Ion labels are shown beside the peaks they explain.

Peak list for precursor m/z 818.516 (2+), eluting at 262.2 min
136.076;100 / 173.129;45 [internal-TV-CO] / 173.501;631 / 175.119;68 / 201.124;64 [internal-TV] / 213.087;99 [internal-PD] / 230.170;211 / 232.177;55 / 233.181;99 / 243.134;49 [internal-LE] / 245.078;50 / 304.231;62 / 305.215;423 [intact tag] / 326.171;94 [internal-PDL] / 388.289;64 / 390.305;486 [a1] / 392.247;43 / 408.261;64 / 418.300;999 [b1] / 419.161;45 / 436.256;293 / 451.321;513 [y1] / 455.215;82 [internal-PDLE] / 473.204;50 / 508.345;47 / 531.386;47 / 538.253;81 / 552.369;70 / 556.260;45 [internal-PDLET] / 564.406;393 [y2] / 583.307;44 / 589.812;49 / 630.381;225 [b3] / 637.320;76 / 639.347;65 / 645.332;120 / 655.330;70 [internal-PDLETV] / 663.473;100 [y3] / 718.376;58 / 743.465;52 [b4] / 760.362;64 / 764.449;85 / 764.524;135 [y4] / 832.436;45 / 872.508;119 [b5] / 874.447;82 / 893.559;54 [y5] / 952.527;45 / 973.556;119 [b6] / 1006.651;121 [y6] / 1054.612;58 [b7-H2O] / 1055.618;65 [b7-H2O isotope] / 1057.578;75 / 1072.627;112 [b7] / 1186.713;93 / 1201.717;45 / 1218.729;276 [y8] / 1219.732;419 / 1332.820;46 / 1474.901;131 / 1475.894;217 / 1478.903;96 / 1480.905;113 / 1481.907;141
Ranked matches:
* [TMTpro]-LPDLETVIK[TMTpro]: 99%
Mods: a TMTpro tag on the N-terminus and a TMTpro tag on K9
Cleavages seen: 7 of 8
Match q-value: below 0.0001
Precursor neutral mass: 1635.017 Da

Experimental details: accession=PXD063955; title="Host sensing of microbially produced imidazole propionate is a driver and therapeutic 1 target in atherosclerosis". The sample derives from Mus musculus. Peptides were produced with trypsin as the protease. Fragmentation: HCD; instrument: Orbitrap Fusion.